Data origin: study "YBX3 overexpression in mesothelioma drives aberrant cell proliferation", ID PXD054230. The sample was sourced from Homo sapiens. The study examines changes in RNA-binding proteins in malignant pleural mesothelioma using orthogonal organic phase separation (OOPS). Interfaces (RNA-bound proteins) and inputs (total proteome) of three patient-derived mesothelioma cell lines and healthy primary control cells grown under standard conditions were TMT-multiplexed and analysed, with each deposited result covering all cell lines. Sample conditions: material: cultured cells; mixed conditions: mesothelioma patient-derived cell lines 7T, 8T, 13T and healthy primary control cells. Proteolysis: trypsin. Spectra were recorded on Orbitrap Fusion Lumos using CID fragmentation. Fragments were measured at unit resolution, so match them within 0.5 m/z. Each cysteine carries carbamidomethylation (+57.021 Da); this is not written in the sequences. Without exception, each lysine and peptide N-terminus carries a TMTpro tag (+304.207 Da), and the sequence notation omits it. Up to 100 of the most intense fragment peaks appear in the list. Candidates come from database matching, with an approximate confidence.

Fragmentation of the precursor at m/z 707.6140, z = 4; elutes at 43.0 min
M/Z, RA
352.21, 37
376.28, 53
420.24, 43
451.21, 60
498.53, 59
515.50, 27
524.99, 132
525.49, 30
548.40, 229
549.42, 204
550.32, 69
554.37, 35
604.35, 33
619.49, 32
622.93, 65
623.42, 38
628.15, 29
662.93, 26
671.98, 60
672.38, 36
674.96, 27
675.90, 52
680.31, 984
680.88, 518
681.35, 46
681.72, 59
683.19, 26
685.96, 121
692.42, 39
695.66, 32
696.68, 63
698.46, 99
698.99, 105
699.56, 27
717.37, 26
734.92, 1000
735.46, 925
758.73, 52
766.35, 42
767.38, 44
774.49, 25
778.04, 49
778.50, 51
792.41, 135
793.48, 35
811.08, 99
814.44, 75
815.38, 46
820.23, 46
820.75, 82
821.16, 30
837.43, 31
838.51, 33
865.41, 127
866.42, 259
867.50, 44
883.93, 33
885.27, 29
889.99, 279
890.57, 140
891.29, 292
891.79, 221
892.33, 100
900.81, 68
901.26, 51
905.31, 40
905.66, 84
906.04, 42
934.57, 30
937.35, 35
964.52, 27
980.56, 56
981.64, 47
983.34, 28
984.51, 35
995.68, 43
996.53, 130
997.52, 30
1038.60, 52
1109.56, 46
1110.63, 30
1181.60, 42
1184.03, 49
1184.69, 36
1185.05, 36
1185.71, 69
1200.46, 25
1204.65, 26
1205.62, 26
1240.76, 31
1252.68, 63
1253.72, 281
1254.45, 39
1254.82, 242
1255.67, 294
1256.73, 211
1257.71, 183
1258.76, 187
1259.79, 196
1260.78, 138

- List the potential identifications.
  RPSGTGTGPEDGRPSLGSPYGQPPR, 0.98

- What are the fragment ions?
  [(734.92, "y14 2+"), (680.31, "b11 2+"), (1255.67, "y12"), (1256.73, "y12 isotope"), (792.41, "y15 2+"), (524.99, "b13 3+"), (905.66, "y17 2+"), (820.75, "b22 3+"), (814.44, "y7"), (815.38, "y7 isotope"), (554.37, "y5"), (717.37, "y6")]